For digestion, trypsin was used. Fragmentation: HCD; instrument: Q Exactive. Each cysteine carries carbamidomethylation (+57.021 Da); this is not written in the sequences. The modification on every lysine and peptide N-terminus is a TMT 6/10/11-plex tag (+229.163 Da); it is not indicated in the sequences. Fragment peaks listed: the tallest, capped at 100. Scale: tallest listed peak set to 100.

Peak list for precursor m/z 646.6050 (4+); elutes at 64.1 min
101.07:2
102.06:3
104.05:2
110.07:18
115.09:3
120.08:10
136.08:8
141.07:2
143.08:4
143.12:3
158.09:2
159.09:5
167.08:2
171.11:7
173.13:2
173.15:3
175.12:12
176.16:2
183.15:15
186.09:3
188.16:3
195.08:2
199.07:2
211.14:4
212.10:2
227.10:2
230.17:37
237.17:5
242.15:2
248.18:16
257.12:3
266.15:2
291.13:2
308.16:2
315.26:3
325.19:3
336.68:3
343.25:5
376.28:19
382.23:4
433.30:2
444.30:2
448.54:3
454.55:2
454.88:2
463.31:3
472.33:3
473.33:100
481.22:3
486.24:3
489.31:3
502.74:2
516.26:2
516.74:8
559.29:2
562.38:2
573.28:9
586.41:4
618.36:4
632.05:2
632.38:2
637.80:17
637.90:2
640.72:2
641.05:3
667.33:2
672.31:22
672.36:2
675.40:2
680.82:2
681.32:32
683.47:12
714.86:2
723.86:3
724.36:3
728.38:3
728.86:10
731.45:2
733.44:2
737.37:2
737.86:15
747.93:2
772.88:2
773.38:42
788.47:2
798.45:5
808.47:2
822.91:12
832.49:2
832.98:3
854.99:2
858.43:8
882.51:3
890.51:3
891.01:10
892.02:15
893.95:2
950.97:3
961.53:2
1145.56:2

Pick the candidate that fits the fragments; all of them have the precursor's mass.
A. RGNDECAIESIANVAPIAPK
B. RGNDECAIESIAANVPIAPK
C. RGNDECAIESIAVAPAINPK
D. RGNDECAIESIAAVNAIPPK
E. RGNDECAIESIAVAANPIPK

E, sequence RGNDECAIESIAVAANPIPK.

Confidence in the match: confident, 99%
Ions assigned: y(2) at 473.33, b(12)^2+ at 773.38, tag ion at 230.17, b(10)^2+ at 681.32, b(10)-H2O^2+ at 672.31, y(1) at 376.28, b(9)^2+ at 637.80, internal PI-CO at 183.15, b(11)^2+ at 737.86, y(4) at 683.47, b(13)^2+ at 822.91, b(11)-H2O^2+ at 728.86, b(8)^2+ at 573.28, b(7)^2+ at 516.74, b(14)^2+ at 858.43, internal AV at 171.11, y(2)^2+ at 237.17, internal PI at 211.14, y(3) at 586.41, internal AA at 143.08, internal AV-CO at 143.12, b(4)^2+ at 336.68, immonium E at 102.06, b(6)^2+ at 481.22, b(16)^2+ at 950.97, internal AA-CO at 115.09, internal NPI at 325.19, internal AAN at 257.12, internal AN at 186.09, b(4) at 672.36, internal AVA at 242.15, internal AN-CO at 158.09, b(15)^2+ at 893.95, internal NP at 212.10, b(8) at 1145.56